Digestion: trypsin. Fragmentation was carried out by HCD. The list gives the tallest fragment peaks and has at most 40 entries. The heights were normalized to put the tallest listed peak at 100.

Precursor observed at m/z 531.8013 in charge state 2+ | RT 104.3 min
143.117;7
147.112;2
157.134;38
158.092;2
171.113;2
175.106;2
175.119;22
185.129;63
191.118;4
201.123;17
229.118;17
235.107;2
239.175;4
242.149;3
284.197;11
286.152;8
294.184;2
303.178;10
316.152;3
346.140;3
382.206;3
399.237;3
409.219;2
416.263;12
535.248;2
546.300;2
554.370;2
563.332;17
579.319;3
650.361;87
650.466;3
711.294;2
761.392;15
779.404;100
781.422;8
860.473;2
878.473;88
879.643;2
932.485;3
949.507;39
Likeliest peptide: LAVESFLQR, high
Mods: none | Molecular formula: C48H79N13O14 | Precursor mass error: +1.0 ppm | Bonds covered: 8 of 8 | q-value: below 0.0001 | Source protein: Hydantoin utilization protein (B9G79_13330, A0A1Z3NAI1) | Location: 392-400 | Organism: Bdellovibrio bacteriovorus | Precursor neutral mass: 1061.588 Da | Order taken from the database: none
Labelled peaks: 175.119 y(1); 303.178 y(2); 416.263 y(3); 563.332 y(4); 650.361 y(5); 779.404 y(6); 878.473 y(7); 949.507 y(8); 185.129 b(2); 284.197 b(3); 158.092 y(1)-NH3; 286.152 y(2)-NH3; 399.237 y(3)-NH3; 546.300 y(4)-NH3; 761.392 y(6)-H2O; 932.485 y(8)-NH3; 157.134 a(2); 143.117 int AV-CO; 171.113 int AV; 201.123 int VE-CO; 229.118 int VE; 235.107 int SF; 242.149 int LQ; 316.152 int VES